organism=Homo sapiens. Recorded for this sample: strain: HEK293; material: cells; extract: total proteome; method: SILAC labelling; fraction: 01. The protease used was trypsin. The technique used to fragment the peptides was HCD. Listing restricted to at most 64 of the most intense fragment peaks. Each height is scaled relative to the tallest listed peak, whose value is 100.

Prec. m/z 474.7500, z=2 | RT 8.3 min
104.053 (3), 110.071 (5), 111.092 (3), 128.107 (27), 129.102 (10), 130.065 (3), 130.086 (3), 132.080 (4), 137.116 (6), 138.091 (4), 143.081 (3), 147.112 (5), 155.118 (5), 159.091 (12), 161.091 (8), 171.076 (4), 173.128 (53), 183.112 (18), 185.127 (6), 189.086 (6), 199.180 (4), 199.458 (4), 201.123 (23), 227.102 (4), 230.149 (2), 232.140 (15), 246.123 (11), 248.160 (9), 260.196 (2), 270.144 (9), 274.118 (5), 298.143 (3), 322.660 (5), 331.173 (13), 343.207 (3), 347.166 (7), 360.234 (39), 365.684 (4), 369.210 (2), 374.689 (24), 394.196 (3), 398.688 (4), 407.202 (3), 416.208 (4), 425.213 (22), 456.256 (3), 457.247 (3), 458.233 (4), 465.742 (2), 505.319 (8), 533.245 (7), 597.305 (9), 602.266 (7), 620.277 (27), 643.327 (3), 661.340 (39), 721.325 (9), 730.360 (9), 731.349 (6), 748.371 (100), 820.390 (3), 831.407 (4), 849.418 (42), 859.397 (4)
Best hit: VTSWDGRK (prob. 99%)
Mods: none
Molecular formula: C41H65N13O13
Calculated mass: 947.4825 Da
Mass error: +3.1 ppm
Intensity explained: 70%
Bonds covered: 5 of 7
Measured neutral mass: 947.485 Da
Stretches of unproven order: W4-D5, G6-R7
What each peak is: 748.371 (y6); 173.128 (a2); 849.418 (y7); 360.234 (y3); 661.340 (y5); 374.689 (y6^2+); 201.123 (b2); 425.213 (y7^2+); 183.112 (b2-H2O); 331.173 (y5^2+); 159.091 (imm(W)); 246.123 (internal SW-CO); 129.102 (y1-H2O); 730.360 (y6-H2O); 270.144 (b3-H2O); 161.091 (internal TS-CO); 189.086 (internal TS); 731.349 (y6-NH3); 322.660 (y5-NH3^2+); 274.118 (internal SW); 147.112 (y1); 831.407 (y7-H2O); 365.684 (y6-H2O^2+); 416.208 (y7-H2O^2+); 171.076 (internal TS-H2O); 458.233 (y4-NH3); 343.207 (y3-NH3); 457.247 (y4-H2O); 643.327 (y5-H2O); 130.086 (y1-NH3); 465.742 (precursor-H2O^2+)